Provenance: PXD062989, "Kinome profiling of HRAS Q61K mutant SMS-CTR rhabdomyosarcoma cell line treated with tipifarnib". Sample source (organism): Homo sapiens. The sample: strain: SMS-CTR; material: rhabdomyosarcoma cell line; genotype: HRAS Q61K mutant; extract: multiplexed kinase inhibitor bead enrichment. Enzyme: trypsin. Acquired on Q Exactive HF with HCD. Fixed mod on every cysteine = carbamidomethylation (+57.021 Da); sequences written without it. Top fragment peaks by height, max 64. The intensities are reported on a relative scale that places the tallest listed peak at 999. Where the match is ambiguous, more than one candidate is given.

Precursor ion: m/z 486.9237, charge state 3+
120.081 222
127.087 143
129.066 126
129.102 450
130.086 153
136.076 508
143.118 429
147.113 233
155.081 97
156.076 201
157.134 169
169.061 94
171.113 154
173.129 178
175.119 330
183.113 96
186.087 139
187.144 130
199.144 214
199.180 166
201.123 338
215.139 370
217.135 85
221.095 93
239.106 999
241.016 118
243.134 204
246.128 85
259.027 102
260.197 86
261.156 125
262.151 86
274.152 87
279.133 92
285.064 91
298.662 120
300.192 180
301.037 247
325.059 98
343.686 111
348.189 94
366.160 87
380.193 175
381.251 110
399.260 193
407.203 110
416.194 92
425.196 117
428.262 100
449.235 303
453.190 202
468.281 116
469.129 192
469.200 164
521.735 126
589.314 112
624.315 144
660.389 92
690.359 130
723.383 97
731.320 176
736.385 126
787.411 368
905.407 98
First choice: LEHPFVSSITSNK
P(correct): 0.99
PTMs: none
Chemical formula: C65H103N17O21
Monoisotopic mass: 1457.7514 Da
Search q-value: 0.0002
Taxon: Homo sapiens
Measured neutral mass: 1457.749 Da
Peak identities: 147.113 is y1; 261.156 is y2; 348.189 is y3; 449.235 is y4; 736.385 is y7; 243.134 is b2; 380.193 is b3; 624.315 is b5; 723.383 is b6; 129.102 is y1-H2O; 130.086 is y1-NH3; 215.139 is a2; 120.081 is imm(F)